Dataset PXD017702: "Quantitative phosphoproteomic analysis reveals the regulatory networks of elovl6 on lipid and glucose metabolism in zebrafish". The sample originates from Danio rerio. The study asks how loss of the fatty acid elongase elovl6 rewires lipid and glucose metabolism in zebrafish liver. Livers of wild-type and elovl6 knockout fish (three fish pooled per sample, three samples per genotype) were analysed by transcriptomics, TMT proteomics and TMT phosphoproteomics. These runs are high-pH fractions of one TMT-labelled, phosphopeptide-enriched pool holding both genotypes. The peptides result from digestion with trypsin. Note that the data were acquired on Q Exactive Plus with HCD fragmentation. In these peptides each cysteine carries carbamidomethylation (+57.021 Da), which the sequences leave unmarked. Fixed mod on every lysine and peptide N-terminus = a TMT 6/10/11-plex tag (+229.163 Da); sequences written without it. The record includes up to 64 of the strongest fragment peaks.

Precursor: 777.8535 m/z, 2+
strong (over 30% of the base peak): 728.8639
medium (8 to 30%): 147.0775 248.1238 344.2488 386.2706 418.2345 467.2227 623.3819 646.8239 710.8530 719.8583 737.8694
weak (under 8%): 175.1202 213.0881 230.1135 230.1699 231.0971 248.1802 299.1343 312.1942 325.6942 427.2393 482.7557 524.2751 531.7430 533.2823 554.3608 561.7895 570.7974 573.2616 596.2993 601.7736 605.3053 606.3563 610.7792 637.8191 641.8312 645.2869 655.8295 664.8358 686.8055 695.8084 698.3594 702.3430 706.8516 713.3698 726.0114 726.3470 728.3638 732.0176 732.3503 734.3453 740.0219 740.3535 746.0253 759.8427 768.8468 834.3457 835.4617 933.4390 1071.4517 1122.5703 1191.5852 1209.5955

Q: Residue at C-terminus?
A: Q = glutamine.

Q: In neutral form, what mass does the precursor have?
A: 1553.692 Da, the result of (m/z minus 1.00728) times 2.

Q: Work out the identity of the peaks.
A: 147.0775 [y1 +Q]; 248.1238 [y2 +T]; 834.3457 [y8]; 386.2706 [b1 +R]; 554.3608 [b3 +PA]; 933.4390 [b6 +S[+79.9663]PD]; 467.2227 [b6++]; 531.7430 [b7++ +E]; 610.7792 [b9++ +TG]; 230.1135 [y2-H2O]; 231.0971 [y2-NH3]; 1071.4517 [y11-H3PO4]; 623.3819 [b4-H3PO4]; 835.4617 [b6-H3PO4]; 418.2345 [b6-H3PO4++]; 482.7557 [b7-H3PO4++]; 533.2823 [b8-H3PO4++]; 573.2616 [b8-H2O++]; 1122.5703 [b9-H3PO4]; 561.7895 [b9-H3PO4++]; 601.7736 [b9-H2O++]; 1209.5955 [b10-H3PO4]; 605.3053 [b10-H3PO4++]; 645.2869 [b10-H2O++]; 655.8295 [b11-H3PO4++]; 695.8084 [b11-H2O++]; 728.8639 [precursor-H3PO4++]; 768.8468 [precursor-H2O++]; 213.0881 [int. PD]; 230.1699 [tag ion]

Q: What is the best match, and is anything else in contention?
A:
#1 RPAS[+79.9663]PDETGSTQ - 99%

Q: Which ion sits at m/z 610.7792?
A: Peak m/z 610.7792 -> b9++: the first 9 residues (RPASPDETG), charge 2+.

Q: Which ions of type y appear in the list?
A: y1, y2 and y8.